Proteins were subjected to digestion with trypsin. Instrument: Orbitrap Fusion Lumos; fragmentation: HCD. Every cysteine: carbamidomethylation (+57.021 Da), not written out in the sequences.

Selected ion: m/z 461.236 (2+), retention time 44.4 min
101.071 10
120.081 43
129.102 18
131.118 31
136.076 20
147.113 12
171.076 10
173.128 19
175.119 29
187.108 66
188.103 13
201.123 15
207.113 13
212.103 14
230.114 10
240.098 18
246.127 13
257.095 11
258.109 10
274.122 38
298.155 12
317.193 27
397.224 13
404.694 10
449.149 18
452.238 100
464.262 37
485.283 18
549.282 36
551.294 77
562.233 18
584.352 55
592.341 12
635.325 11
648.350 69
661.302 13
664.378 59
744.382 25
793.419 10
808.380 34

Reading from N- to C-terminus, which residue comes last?
R = arginine.

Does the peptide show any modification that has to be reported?
Yes. The peptide carries the following: oxidation on M6.

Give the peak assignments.
648.350: y5 | 584.352: y5-CH4SO | 274.122: b2 | 549.282: y4 | 808.380: y6 | 175.119: y1 | 744.382: y6-CH4SO | 485.283: y4-CH4SO | 246.127: a2 | 404.694: y6^2+

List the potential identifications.
* LCVNLM(ox)R - 98%